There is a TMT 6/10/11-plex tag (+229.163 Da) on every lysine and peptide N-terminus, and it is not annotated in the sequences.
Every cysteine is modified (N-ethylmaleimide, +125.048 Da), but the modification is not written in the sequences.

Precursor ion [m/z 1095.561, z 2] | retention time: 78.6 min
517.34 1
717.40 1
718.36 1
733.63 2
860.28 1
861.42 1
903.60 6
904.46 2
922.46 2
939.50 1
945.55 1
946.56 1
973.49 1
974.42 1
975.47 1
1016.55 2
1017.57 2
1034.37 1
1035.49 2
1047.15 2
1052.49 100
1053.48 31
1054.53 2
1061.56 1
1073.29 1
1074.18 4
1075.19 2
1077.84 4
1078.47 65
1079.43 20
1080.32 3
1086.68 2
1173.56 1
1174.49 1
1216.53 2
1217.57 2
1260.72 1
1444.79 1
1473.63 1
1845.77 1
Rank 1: DTNGEN(deam)IAESLVAEGLATR (35%); or DTN(deam)GENIAESLVAEGLATR (30%)
Localization is not certain.
Measured neutral mass: 2189.107 Da
Labelled peaks, assuming the first: [(717.40, "y7"), (1086.68, "prec-H2O 2+")]

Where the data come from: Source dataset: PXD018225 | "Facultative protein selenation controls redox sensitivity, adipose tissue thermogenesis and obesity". Sample species: Mus musculus. Protease: trypsin. Tandem mass spectra were obtained on LTQ Orbitrap Velos by means of CID fragmentation. Expect fragment mass errors of up to 0.5 m/z.